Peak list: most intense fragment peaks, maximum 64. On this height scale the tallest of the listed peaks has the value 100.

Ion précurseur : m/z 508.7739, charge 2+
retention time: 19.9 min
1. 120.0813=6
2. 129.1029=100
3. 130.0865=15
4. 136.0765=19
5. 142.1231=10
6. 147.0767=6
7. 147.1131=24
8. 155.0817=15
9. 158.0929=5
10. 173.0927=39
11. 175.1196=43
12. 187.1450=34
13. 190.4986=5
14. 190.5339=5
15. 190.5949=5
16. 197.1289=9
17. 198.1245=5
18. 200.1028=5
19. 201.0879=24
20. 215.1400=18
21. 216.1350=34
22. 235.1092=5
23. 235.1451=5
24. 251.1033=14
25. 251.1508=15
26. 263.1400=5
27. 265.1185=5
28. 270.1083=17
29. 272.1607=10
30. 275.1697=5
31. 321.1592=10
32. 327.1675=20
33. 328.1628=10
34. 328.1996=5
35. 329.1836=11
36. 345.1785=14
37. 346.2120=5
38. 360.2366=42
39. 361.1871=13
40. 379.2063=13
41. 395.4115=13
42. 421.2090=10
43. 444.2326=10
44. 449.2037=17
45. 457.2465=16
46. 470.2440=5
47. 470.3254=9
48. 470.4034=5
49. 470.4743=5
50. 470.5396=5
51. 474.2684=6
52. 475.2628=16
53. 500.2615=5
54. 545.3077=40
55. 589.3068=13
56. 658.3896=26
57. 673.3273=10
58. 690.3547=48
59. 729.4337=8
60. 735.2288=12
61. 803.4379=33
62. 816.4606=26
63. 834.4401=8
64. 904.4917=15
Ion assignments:
| m/z | ion |
|---|---|
| 129.1029 | y1-H2O |
| 130.0865 | y1-NH3 |
| 147.1131 | y1 |
| 173.0927 | a2 |
| 201.0879 | b2 |
| 270.1083 | b3-H2O |
| 272.1607 | int. SAL |
| 328.1628 | int. AQQ |
| 328.1996 | y3-H2O |
| 329.1836 | y3-NH3 |
| 346.2120 | y3 |
| 457.2465 | y4-NH3 |
| 474.2684 | y4 |
| 500.2615 | prec-NH3^2+ |
| 545.3077 | y5 |
| 658.3896 | y6 |
| 729.4337 | y7 |
| 816.4606 | y8 |
Leading candidate: AESALAQQAK
Confidence: high
Elemental formula: C42H73N13O16
Calculated mass: 1015.5298 Da
Precursor mass error: +3.4 ppm
Intensity explained: 38%
Bonds covered: 7 of 9
Protein's organism: Homo sapiens
Order not fixed by the main ion series: A1-E2, Q8-A9

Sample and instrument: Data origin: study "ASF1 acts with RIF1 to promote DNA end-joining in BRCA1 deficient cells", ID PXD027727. The sample material stems from Homo sapiens. Sample details: strain: HEK293T; material: cells; genotype: SFB tag knock-in at endogenous RIF1 N-terminus; treatment: bait: SFB-RIF1; extract: chromatin fraction, tandem affinity purification. The enzyme used for digestion was trypsin. Peptides were fragmented with HCD and the spectra were recorded on Q Exactive HF.